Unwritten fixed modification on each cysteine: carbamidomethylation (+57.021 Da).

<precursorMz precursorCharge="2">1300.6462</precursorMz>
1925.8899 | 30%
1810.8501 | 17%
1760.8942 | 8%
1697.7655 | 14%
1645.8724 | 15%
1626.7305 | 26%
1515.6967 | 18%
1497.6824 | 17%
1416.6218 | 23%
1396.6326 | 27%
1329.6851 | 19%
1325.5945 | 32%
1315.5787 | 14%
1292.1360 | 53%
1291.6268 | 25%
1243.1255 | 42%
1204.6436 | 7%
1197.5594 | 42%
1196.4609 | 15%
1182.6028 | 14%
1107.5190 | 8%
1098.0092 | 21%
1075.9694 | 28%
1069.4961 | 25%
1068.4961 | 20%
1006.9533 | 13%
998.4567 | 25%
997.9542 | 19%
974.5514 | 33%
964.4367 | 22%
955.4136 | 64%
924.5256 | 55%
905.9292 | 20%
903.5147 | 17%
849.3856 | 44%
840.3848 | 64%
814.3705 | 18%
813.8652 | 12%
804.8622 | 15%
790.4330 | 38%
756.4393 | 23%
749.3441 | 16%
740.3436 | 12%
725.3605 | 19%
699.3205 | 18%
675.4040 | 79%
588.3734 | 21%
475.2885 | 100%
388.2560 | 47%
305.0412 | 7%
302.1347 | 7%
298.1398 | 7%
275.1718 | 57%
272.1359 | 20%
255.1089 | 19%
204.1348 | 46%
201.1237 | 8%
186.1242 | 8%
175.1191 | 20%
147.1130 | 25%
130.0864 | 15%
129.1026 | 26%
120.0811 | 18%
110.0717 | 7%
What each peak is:
147.1130 → y1
204.1348 → y2
275.1718 → y3
388.2560 → y4
475.2885 → y5
588.3734 → y6
675.4040 → y7
790.4330 → y8
903.5147 → y9
974.5514 → y10
1204.6436 → y12
1645.8724 → y16
1760.8942 → y17
1243.1255 → y24(2+)
272.1359 → b2
725.3605 → b7
840.3848 → b8
955.4136 → b9
1068.4961 → b10
1325.5945 → b12
1396.6326 → b13
1497.6824 → b14
749.3441 → b14(2+)
1626.7305 → b15
813.8652 → b15(2+)
1697.7655 → b16
849.3856 → b16(2+)
1810.8501 → b17
905.9292 → b17(2+)
1925.8899 → b18
1006.9533 → b19(2+)
129.1026 → y1-H2O
130.0864 → y1-NH3
186.1242 → y2-H2O
255.1089 → b2-NH3
740.3436 → b14-H2O(2+)
804.8622 → b15-H2O(2+)
997.9542 → b19-H2O(2+)
1098.0092 → b21-H2O(2+)
1291.6268 → precursor-H2O(2+)
1292.1360 → precursor-NH3(2+)
201.1237 → internal-SI
302.1347 → internal-ATE
814.3705 → b15(2+) iso1
998.4567 → b19-H2O(2+) iso1
1069.4961 → b10 iso1
Top candidate: DRPVAGEDDLEQATEALDSISLAGK (very likely, 90%)
Mods: none
Formula: C108H178N30O44
Calculated mass: 2599.2613 Da
Precursor error: +6.4 ppm
Explained intensity: 78%
Precursor neutral mass: 2599.278 Da

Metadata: Organism: Homo sapiens. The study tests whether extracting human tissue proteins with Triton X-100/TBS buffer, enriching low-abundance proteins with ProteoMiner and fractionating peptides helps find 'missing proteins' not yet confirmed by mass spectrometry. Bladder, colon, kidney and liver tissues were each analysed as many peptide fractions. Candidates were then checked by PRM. Conditions of this sample: material: bladder tissue; method: LC-MS/MS, Q Exactive HF. The enzyme used for digestion was trypsin. MS2 fragmentation method: HCD.